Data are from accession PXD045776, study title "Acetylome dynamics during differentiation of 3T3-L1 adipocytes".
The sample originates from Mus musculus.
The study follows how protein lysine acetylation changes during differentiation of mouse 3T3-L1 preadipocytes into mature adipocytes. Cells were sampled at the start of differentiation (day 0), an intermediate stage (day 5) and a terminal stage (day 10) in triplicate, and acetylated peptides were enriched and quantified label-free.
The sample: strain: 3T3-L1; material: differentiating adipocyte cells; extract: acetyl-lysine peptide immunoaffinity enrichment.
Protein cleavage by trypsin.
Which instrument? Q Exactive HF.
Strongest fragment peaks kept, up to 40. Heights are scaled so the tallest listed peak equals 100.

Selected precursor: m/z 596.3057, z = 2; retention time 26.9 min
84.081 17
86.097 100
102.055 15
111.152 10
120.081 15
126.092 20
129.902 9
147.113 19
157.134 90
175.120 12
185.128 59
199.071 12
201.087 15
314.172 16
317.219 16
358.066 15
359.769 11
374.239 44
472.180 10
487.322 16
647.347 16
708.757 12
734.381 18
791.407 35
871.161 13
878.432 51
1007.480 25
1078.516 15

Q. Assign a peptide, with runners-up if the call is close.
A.
1. LAESGSC(cam)LGK(ac)K (prob. 0.98)

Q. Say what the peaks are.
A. 84.08 immonium K-NH3 | 86.10 immonium L/I | 102.06 immonium E | 126.09 immonium K(ac)-NH3 | 147.11 y1 | 157.13 a2 | 185.13 b2 | 201.09 int. AE | 314.17 b3 | 317.22 y2 | 374.24 y3 | 487.32 y4 | 647.35 y5 | 734.38 y6 | 791.41 y7 | 878.43 y8 | 1007.48 y9 | 1078.52 y10

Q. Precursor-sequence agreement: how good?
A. m/z (calc) = 596.3055; error = +0.3 ppm.